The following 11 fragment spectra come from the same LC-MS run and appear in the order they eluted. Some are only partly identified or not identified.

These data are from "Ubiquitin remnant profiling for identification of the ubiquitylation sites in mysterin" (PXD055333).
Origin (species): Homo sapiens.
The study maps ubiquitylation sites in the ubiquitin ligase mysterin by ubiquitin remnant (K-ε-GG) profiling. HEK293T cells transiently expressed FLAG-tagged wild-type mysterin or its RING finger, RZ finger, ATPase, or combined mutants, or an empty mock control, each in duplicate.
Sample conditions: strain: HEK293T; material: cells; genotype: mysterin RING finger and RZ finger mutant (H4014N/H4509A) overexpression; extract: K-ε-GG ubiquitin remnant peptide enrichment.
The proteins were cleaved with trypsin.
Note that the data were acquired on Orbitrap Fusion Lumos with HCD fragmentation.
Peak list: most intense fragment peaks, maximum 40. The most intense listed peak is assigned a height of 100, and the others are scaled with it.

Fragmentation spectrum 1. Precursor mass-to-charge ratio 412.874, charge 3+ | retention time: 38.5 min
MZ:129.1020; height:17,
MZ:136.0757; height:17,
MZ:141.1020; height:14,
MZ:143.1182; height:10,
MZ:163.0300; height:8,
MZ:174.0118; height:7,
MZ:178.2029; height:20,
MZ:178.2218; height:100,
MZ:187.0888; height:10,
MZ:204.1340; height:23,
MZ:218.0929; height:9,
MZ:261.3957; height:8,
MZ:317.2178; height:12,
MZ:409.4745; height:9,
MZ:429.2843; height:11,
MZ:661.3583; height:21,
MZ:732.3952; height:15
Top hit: MMK[+114.0429]AGGTEIGK (fairly confident, 90%)
Chemical formula: C50H89N15O17S2
Matched intensity: 28%
Cleavages seen: 4 of 10
Protein match: Zinc finger Ran-binding domain-containing protein 2 (ZRANB2, O95218)
Fragment matches:
MZ:129.1020; height:17; annotation:y1-H2O,
MZ:136.0757; height:17; annotation:unknown,
MZ:141.1020; height:14; annotation:unknown,
MZ:143.1182; height:10; annotation:unknown,
MZ:163.0300; height:8; annotation:unknown,
MZ:174.0118; height:7; annotation:unknown,
MZ:178.2029; height:20; annotation:unknown,
MZ:178.2218; height:100; annotation:unknown,
MZ:187.0888; height:10; annotation:unknown,
MZ:204.1340; height:23; annotation:y2,
MZ:218.0929; height:9; annotation:unknown,
MZ:261.3957; height:8; annotation:unknown,
MZ:317.2178; height:12; annotation:y3,
MZ:409.4745; height:9; annotation:unknown,
MZ:429.2843; height:11; annotation:unknown,
MZ:661.3583; height:21; annotation:y7,
MZ:732.3952; height:15; annotation:y8

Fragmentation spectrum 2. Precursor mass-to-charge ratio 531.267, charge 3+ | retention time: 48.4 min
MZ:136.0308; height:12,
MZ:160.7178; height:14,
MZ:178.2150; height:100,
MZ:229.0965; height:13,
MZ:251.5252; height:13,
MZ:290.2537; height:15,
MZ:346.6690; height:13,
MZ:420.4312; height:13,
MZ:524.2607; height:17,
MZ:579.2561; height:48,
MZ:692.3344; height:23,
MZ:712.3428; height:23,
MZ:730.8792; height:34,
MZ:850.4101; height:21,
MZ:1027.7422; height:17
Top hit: MPGLK[+114.0429]TGTINC[+57.0215]GTK (fairly confident, 90%)
Chemical formula: C65H114N20O22S2
Matched intensity: 40%
Cleavages seen: 5 of 13
Protein match: E3 SUMO-protein ligase ZNF451 (ZNF451, Q9Y4E5)
Fragment matches:
MZ:136.0308; height:12; annotation:unknown,
MZ:160.7178; height:14; annotation:unknown,
MZ:178.2150; height:100; annotation:unknown,
MZ:229.0965; height:13; annotation:b2,
MZ:251.5252; height:13; annotation:unknown,
MZ:290.2537; height:15; annotation:unknown,
MZ:346.6690; height:13; annotation:y6++,
MZ:420.4312; height:13; annotation:unknown,
MZ:524.2607; height:17; annotation:unknown,
MZ:579.2561; height:48; annotation:y5,
MZ:692.3344; height:23; annotation:y6,
MZ:712.3428; height:23; annotation:unknown,
MZ:730.8792; height:34; annotation:y13++,
MZ:850.4101; height:21; annotation:y8,
MZ:1027.7422; height:17; annotation:unknown

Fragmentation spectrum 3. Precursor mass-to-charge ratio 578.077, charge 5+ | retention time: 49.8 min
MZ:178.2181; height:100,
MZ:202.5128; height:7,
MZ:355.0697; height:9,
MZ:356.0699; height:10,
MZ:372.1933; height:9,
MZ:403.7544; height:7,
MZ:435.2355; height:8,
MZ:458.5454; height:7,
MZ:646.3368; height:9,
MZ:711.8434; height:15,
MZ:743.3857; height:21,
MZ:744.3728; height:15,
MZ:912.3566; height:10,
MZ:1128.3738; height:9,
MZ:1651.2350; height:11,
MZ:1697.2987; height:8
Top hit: VGNDTHC[+57.0215]QPTK[+114.0429]IGC[+57.0215]NHPLPGPGPYR (tentative, 60%) or something else (tentative, 40%)
Fragment matches:
MZ:178.2181; height:100; annotation:unknown,
MZ:202.5128; height:7; annotation:unknown,
MZ:355.0697; height:9; annotation:unknown,
MZ:356.0699; height:10; annotation:unknown,
MZ:372.1933; height:9; annotation:y7++,
MZ:403.7544; height:7; annotation:unknown,
MZ:435.2355; height:8; annotation:y3,
MZ:458.5454; height:7; annotation:unknown,
MZ:646.3368; height:9; annotation:y6,
MZ:711.8434; height:15; annotation:unknown,
MZ:743.3857; height:21; annotation:y7,
MZ:744.3728; height:15; annotation:unknown,
MZ:912.3566; height:10; annotation:b8,
MZ:1128.3738; height:9; annotation:unknown,
MZ:1651.2350; height:11; annotation:unknown,
MZ:1697.2987; height:8; annotation:unknown

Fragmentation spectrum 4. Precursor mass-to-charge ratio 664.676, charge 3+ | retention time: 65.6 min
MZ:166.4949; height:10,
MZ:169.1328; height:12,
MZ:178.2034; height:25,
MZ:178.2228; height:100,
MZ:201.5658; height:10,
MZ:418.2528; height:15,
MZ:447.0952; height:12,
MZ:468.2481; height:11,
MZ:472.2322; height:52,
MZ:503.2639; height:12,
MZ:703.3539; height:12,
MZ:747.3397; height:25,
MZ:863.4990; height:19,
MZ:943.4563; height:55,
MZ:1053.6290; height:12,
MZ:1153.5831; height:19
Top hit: ADPAIK[+114.0429]EPLPVEDVC[+57.0215]PK (fairly confident, 90%)
Chemical formula: C87H142N22O29S
Matched intensity: 43%
Cleavages seen: 5 of 16
Protein match: A-kinase anchor protein 1, mitochondrial (AKAP1, Q92667)
Fragment matches:
MZ:166.4949; height:10; annotation:unknown,
MZ:169.1328; height:12; annotation:unknown,
MZ:178.2034; height:25; annotation:unknown,
MZ:178.2228; height:100; annotation:unknown,
MZ:201.5658; height:10; annotation:unknown,
MZ:418.2528; height:15; annotation:unknown,
MZ:447.0952; height:12; annotation:unknown,
MZ:468.2481; height:11; annotation:b5,
MZ:472.2322; height:52; annotation:y8++,
MZ:503.2639; height:12; annotation:y4,
MZ:703.3539; height:12; annotation:unknown,
MZ:747.3397; height:25; annotation:y6,
MZ:863.4990; height:19; annotation:unknown,
MZ:943.4563; height:55; annotation:y8,
MZ:1053.6290; height:12; annotation:unknown,
MZ:1153.5831; height:19; annotation:y10

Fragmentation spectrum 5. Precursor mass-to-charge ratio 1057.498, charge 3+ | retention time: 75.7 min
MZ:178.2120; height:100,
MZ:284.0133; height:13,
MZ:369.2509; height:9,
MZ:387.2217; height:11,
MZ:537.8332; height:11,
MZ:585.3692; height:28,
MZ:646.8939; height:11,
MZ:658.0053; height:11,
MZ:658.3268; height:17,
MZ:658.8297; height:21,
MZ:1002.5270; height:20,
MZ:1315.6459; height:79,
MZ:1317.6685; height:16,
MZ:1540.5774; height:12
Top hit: FLNK[+114.0429]SSEDDAASESFLPSEGASSDPVTLR (tentative, 60%) or something else (tentative, 40%)
Fragment matches:
MZ:178.2120; height:100; annotation:unknown,
MZ:284.0133; height:13; annotation:unknown,
MZ:369.2509; height:9; annotation:unknown,
MZ:387.2217; height:11; annotation:unknown,
MZ:537.8332; height:11; annotation:unknown,
MZ:585.3692; height:28; annotation:y5,
MZ:646.8939; height:11; annotation:unknown,
MZ:658.0053; height:11; annotation:unknown,
MZ:658.3268; height:17; annotation:y13++,
MZ:658.8297; height:21; annotation:y13++ isotope,
MZ:1002.5270; height:20; annotation:y10,
MZ:1315.6459; height:79; annotation:y13,
MZ:1317.6685; height:16; annotation:unknown,
MZ:1540.5774; height:12; annotation:unknown

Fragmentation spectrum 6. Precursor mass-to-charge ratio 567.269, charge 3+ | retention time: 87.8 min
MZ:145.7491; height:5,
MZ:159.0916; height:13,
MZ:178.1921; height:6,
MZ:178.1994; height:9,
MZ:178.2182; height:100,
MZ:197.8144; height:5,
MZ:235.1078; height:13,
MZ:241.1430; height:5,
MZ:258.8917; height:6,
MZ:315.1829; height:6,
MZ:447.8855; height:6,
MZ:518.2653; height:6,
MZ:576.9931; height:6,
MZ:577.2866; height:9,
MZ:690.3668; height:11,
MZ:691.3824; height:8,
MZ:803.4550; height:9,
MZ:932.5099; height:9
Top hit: DFWDGFEIIC[+57.0215]K[+114.0429]R (fairly confident, 90%)
Chemical formula: C77H110N20O22S
Matched intensity: 28%
Cleavages seen: 4 of 11
Protein match: Lysine-specific demethylase 3B (KDM3B, Q7LBC6)
Fragment matches:
MZ:145.7491; height:5; annotation:unknown,
MZ:159.0916; height:13; annotation:W immonium,
MZ:178.1921; height:6; annotation:unknown,
MZ:178.1994; height:9; annotation:unknown,
MZ:178.2182; height:100; annotation:unknown,
MZ:197.8144; height:5; annotation:unknown,
MZ:235.1078; height:13; annotation:a2,
MZ:241.1430; height:5; annotation:unknown,
MZ:258.8917; height:6; annotation:unknown,
MZ:315.1829; height:6; annotation:unknown,
MZ:447.8855; height:6; annotation:unknown,
MZ:518.2653; height:6; annotation:unknown,
MZ:576.9931; height:6; annotation:unknown,
MZ:577.2866; height:9; annotation:y3,
MZ:690.3668; height:11; annotation:y4,
MZ:691.3824; height:8; annotation:unknown,
MZ:803.4550; height:9; annotation:y5,
MZ:932.5099; height:9; annotation:y6

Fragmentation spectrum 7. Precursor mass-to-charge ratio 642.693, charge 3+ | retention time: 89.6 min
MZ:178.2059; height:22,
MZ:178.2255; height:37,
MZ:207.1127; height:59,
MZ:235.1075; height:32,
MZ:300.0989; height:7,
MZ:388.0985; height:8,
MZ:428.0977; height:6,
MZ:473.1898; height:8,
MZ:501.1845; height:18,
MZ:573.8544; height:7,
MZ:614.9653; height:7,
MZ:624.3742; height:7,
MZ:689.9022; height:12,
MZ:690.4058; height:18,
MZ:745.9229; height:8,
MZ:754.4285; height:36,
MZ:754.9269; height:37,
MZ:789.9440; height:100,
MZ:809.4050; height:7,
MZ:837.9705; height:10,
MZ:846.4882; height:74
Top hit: SFIAEMTIYIKQLGRR (fairly confident, 90%)
Chemical formula: C87H144N24O23S
Matched intensity: 77%
Cleavages seen: 6 of 15
Protein match: ATP-dependent RNA helicase A (DHX9, Q08211)
Fragment matches:
MZ:178.2059; height:22; annotation:unknown,
MZ:178.2255; height:37; annotation:unknown,
MZ:207.1127; height:59; annotation:a2,
MZ:235.1075; height:32; annotation:b2,
MZ:300.0989; height:7; annotation:unknown,
MZ:388.0985; height:8; annotation:unknown,
MZ:428.0977; height:6; annotation:unknown,
MZ:473.1898; height:8; annotation:unknown,
MZ:501.1845; height:18; annotation:unknown,
MZ:573.8544; height:7; annotation:y9++,
MZ:614.9653; height:7; annotation:unknown,
MZ:624.3742; height:7; annotation:y10++,
MZ:689.9022; height:12; annotation:y11++,
MZ:690.4058; height:18; annotation:y11++ isotope,
MZ:745.9229; height:8; annotation:y12-NH3++,
MZ:754.4285; height:36; annotation:y12++,
MZ:754.9269; height:37; annotation:y12++ isotope,
MZ:789.9440; height:100; annotation:y13++,
MZ:809.4050; height:7; annotation:unknown,
MZ:837.9705; height:10; annotation:y14-NH3++,
MZ:846.4882; height:74; annotation:y14++

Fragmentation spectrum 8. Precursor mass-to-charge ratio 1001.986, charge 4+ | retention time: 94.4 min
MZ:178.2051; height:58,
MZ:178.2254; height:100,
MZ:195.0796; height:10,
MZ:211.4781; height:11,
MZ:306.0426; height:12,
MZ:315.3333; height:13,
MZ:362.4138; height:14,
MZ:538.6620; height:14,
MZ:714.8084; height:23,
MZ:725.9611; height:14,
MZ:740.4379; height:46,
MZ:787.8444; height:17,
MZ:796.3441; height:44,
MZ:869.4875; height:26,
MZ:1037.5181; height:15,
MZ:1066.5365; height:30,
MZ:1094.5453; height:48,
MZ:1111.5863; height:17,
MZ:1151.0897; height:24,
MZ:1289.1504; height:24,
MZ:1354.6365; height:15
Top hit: ATNPSNRQEDWEYIIGFC[+57.0215]DQINK[+114.0429]ELEGPQIAVR (tentative, 60%) or something else (tentative, 40%)
Fragment matches:
MZ:178.2051; height:58; annotation:unknown,
MZ:178.2254; height:100; annotation:unknown,
MZ:195.0796; height:10; annotation:unknown,
MZ:211.4781; height:11; annotation:unknown,
MZ:306.0426; height:12; annotation:unknown,
MZ:315.3333; height:13; annotation:unknown,
MZ:362.4138; height:14; annotation:unknown,
MZ:538.6620; height:14; annotation:unknown,
MZ:714.8084; height:23; annotation:b12++,
MZ:725.9611; height:14; annotation:unknown,
MZ:740.4379; height:46; annotation:y7,
MZ:787.8444; height:17; annotation:b13-NH3++,
MZ:796.3441; height:44; annotation:b13++,
MZ:869.4875; height:26; annotation:y8,
MZ:1037.5181; height:15; annotation:unknown,
MZ:1066.5365; height:30; annotation:unknown,
MZ:1094.5453; height:48; annotation:y18++,
MZ:1111.5863; height:17; annotation:unknown,
MZ:1151.0897; height:24; annotation:y19++,
MZ:1289.1504; height:24; annotation:y21++,
MZ:1354.6365; height:15; annotation:unknown

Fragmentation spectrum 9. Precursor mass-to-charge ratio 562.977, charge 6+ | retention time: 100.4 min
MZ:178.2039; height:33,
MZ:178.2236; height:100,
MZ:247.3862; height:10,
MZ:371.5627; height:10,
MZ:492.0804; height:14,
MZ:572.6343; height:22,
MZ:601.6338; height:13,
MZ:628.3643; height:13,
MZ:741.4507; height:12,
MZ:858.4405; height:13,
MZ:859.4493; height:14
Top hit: KGELSIIPYEITLLSPC[+57.0215]LHM[+15.9949]LPHLHFGLK (tentative, 60%) or something else (tentative, 40%)
Fragment matches:
MZ:178.2039; height:33; annotation:unknown,
MZ:178.2236; height:100; annotation:unknown,
MZ:247.3862; height:10; annotation:unknown,
MZ:371.5627; height:10; annotation:unknown,
MZ:492.0804; height:14; annotation:unknown,
MZ:572.6343; height:22; annotation:y14+++,
MZ:601.6338; height:13; annotation:y15+++,
MZ:628.3643; height:13; annotation:b6,
MZ:741.4507; height:12; annotation:b7,
MZ:858.4405; height:13; annotation:y14++,
MZ:859.4493; height:14; annotation:unknown

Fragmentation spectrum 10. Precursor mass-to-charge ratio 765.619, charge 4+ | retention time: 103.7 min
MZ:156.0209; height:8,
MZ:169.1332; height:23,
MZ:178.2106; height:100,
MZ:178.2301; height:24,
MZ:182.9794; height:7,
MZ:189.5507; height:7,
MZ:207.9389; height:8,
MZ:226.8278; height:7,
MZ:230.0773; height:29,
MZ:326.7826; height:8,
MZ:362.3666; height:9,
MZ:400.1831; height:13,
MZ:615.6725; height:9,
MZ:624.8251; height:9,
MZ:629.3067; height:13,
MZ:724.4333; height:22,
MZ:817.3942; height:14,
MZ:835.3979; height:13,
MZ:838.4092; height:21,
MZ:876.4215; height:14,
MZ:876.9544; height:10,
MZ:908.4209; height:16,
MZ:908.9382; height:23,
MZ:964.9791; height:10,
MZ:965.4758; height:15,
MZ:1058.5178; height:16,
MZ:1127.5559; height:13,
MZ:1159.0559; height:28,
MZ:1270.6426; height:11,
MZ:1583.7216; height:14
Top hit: DNLGFPVSDWLFSM[+15.9949]WHYSHPPLLER (fairly confident, 90%)
Chemical formula: C144H199N35O38S
Matched intensity: 29%
Cleavages seen: 7 of 24
Protein match: CAAX prenyl protease 1 homolog (ZMPSTE24, O75844)
Fragment matches:
MZ:156.0209; height:8; annotation:unknown,
MZ:169.1332; height:23; annotation:unknown,
MZ:178.2106; height:100; annotation:unknown,
MZ:178.2301; height:24; annotation:unknown,
MZ:182.9794; height:7; annotation:unknown,
MZ:189.5507; height:7; annotation:unknown,
MZ:207.9389; height:8; annotation:unknown,
MZ:226.8278; height:7; annotation:unknown,
MZ:230.0773; height:29; annotation:b2,
MZ:326.7826; height:8; annotation:unknown,
MZ:362.3666; height:9; annotation:unknown,
MZ:400.1831; height:13; annotation:b4,
MZ:615.6725; height:9; annotation:unknown,
MZ:624.8251; height:9; annotation:y10++,
MZ:629.3067; height:13; annotation:unknown,
MZ:724.4333; height:22; annotation:y6,
MZ:817.3942; height:14; annotation:unknown,
MZ:835.3979; height:13; annotation:unknown,
MZ:838.4092; height:21; annotation:y20+++,
MZ:876.4215; height:14; annotation:unknown,
MZ:876.9544; height:10; annotation:unknown,
MZ:908.4209; height:16; annotation:unknown,
MZ:908.9382; height:23; annotation:unknown,
MZ:964.9791; height:10; annotation:y15++,
MZ:965.4758; height:15; annotation:y15++ isotope,
MZ:1058.5178; height:16; annotation:unknown,
MZ:1127.5559; height:13; annotation:unknown,
MZ:1159.0559; height:28; annotation:y18++,
MZ:1270.6426; height:11; annotation:unknown,
MZ:1583.7216; height:14; annotation:unknown

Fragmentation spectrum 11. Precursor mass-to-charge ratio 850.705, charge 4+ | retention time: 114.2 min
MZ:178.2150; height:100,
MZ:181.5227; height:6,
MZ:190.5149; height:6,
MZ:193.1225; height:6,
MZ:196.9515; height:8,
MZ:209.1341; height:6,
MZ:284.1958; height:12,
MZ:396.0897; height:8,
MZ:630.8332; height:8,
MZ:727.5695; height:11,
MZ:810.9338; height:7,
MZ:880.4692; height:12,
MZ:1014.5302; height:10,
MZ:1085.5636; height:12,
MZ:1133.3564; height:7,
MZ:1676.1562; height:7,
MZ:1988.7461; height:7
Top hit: GLLIQDAHFHQLLC[+57.0215]LLNSQIASVWHGTLSK (tentative, 60%) or something else (tentative, 40%)
Fragment matches:
MZ:178.2150; height:100; annotation:unknown,
MZ:181.5227; height:6; annotation:unknown,
MZ:190.5149; height:6; annotation:unknown,
MZ:193.1225; height:6; annotation:unknown,
MZ:196.9515; height:8; annotation:unknown,
MZ:209.1341; height:6; annotation:unknown,
MZ:284.1958; height:12; annotation:b3,
MZ:396.0897; height:8; annotation:unknown,
MZ:630.8332; height:8; annotation:b11++,
MZ:727.5695; height:11; annotation:unknown,
MZ:810.9338; height:7; annotation:unknown,
MZ:880.4692; height:12; annotation:b15++,
MZ:1014.5302; height:10; annotation:y9,
MZ:1085.5636; height:12; annotation:y10,
MZ:1133.3564; height:7; annotation:unknown,
MZ:1676.1562; height:7; annotation:unknown,
MZ:1988.7461; height:7; annotation:unknown